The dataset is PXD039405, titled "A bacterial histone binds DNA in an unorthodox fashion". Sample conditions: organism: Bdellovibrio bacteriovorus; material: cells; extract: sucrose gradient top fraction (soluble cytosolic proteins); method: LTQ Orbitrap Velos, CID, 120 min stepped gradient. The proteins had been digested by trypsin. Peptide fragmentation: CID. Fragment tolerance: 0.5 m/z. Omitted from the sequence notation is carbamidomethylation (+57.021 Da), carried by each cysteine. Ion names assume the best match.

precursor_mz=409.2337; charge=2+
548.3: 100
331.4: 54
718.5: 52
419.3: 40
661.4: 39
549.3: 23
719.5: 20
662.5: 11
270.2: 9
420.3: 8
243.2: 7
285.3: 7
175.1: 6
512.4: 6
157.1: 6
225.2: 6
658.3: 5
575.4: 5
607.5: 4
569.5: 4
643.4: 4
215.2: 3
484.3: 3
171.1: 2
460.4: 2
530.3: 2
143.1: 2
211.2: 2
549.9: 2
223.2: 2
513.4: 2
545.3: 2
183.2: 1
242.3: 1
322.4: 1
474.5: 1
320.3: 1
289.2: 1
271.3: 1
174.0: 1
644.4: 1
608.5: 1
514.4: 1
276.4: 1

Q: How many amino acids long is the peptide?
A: Peptide length = 7 residues.

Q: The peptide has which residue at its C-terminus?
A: That is arginine (R).

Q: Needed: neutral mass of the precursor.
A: 816.453 Da, where the mass equals 2 times (m/z − 1.00728).

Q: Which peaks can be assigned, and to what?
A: {"175.1": "y1", "419.3": "y3", "548.3": "y4", "661.4": "y5", "331.4": "y5++", "718.5": "y6", "270.2": "b3", "512.4": "b5", "530.3": "y4-H2O", "484.3": "a5", "420.3": "y3 isotope", "513.4": "b5 isotope", "549.3": "y4 isotope", "662.5": "y5 isotope", "719.5": "y6 isotope"}

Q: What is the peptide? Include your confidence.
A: VGIELMR
Confidence: very strong
Next best: none

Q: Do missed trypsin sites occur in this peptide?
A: None present.